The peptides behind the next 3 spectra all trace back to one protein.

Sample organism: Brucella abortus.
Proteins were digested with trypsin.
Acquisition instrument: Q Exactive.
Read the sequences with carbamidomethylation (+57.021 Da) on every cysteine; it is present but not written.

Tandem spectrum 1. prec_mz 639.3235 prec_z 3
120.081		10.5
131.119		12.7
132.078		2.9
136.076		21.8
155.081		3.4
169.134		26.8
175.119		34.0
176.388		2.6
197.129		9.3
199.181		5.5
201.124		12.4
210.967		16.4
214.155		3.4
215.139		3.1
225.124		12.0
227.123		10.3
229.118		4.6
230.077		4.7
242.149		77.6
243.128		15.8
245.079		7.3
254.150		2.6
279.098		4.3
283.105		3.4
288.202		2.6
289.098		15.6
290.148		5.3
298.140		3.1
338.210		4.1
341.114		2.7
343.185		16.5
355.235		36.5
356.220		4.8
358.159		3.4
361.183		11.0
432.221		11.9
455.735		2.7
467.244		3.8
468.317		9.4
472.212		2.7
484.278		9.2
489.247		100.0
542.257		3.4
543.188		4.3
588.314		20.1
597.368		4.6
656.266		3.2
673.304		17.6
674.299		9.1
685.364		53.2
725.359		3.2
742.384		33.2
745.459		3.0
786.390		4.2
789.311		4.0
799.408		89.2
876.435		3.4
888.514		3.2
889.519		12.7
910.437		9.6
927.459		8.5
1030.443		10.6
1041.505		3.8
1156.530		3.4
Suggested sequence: IQILEYDNQGGPVGAADR
Match confidence: confident
What each peak is:
* 175.119 = y1
* 290.148 = y2
* 361.183 = y3
* 432.221 = y4
* 489.247 = y5
* 588.314 = y6
* 685.364 = y7
* 343.185 = y7 2+
* 742.384 = y8
* 799.408 = y9
* 927.459 = y10
* 1041.505 = y11
* 1156.530 = y12
* 242.149 = b2
* 355.235 = b3
* 468.317 = b4
* 597.368 = b5
* 472.212 = y5-NH3
* 725.359 = y8-NH3
* 910.437 = y10-NH3
* 225.124 = b2-NH3
* 338.210 = b3-NH3
* 214.155 = a2
* 155.081 = int GP
* 169.134 = int PV-CO
* 197.129 = int PV
* 230.077 = int DN
* 254.150 = int GPV
* 279.098 = int YD
* 356.220 = int ILE
* 484.278 = int QILE
* 136.076 = imm. Y

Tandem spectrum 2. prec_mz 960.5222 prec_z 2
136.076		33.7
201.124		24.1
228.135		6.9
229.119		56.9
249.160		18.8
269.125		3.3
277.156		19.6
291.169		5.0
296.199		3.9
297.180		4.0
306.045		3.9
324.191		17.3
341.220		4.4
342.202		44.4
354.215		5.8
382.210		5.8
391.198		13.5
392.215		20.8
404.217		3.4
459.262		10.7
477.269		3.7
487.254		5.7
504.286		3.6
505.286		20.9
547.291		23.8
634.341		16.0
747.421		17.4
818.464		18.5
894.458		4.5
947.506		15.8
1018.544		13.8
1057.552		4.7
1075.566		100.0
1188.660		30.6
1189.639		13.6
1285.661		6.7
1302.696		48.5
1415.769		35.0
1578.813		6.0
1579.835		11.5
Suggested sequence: EVLYLNLGAEALELTGSK
Match confidence: confident
What each peak is:
* 291.169 = y3
* 392.215 = y4
* 634.341 = y6
* 747.421 = y7
* 818.464 = y8
* 947.506 = y9
* 1018.544 = y10
* 1075.566 = y11
* 1188.660 = y12
* 1302.696 = y13
* 229.119 = b2
* 342.202 = b3
* 1057.552 = y11-H2O
* 1285.661 = y13-NH3
* 324.191 = b3-H2O
* 487.254 = b4-H2O
* 201.124 = a2
* 228.135 = int LN
* 249.160 = int LY-CO
* 277.156 = int LY
* 341.220 = int LNL
* 391.198 = int YLN
* 504.286 = int LYLN
* 136.076 = imm. Y

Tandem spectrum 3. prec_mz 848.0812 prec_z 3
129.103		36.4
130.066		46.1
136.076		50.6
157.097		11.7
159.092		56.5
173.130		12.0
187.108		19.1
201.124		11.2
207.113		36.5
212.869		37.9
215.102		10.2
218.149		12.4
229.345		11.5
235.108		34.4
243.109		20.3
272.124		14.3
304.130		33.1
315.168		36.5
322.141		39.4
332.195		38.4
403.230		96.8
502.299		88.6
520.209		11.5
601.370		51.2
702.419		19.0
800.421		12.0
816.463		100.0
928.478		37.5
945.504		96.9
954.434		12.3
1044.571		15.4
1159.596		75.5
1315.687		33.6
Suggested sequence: AYSINQNYSWGVDVENTVVANAK
Match confidence: confident
What each peak is:
* 218.149 = y2
* 332.195 = y3
* 403.230 = y4
* 502.299 = y5
* 601.370 = y6
* 702.419 = y7
* 816.463 = y8
* 945.504 = y9
* 1044.571 = y10
* 1159.596 = y11
* 1315.687 = y13
* 235.108 = b2
* 322.141 = b3
* 954.434 = b8
* 129.103 = y1-H2O
* 201.124 = y2-NH3
* 315.168 = y3-NH3
* 928.478 = y9-NH3
* 304.130 = b3-H2O
* 207.113 = a2
* 157.097 = int GV
* 187.108 = int VD-CO
* 215.102 = int VD
* 243.109 = int NQ
* 272.124 = int GVD
* 136.076 = imm. Y
* 159.092 = imm. W

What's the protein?
Leu/Ile/Val-binding protein homolog 4 (BruAb2_0024, Q57A58).

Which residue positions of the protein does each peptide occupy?
IQILEYDNQGGPVGAADR (70-87), EVLYLNLGAEALELTGSK (126-143), AYSINQNYSWGVDVENTVVANAK (176-198).

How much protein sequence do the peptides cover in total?
Coverage 14% (59/416 residues).